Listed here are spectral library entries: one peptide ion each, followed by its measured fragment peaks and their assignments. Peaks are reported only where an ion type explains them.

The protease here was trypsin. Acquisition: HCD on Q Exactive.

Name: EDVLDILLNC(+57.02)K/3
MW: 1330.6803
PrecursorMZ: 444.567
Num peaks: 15
102.055 11 a1
129.102 25 y1-H2O
147.112 11 y1
245.076 18 b2
307.143 34 y2
326.134 20 b3-H2O
344.146 13 b3
404.161 13 y3-NH3
421.186 49 y3
439.216 15 b4-H2O
534.269 100 y4
554.244 19 b5-H2O
572.254 22 b5
647.355 30 y5
685.334 10 b6
Posterior probability: 0.99

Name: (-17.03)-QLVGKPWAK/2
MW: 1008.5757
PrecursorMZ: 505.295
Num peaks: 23
70.066 66 Imm-P
72.082 100 Imm-V
84.081 23 Imm-K-NH3
86.097 76 Imm-L/I
129.102 70 y1-H2O
130.086 19 y1-NH3
147.113 34 y1
186.123 42 internal-GK
197.128 23 a2
201.123 6 y2-NH3
218.150 19 y2
225.123 5 b2
284.140 12 internal-PW
285.193 10 internal-VGK
296.197 9 a3
324.192 7 b3
343.703 14 y6(2+)
355.176 8 internal-PWA
393.237 39 y7(2+)
501.282 78 y4
629.378 7 y5
686.398 54 y6
863.472 3 b8
Posterior probability: 0.99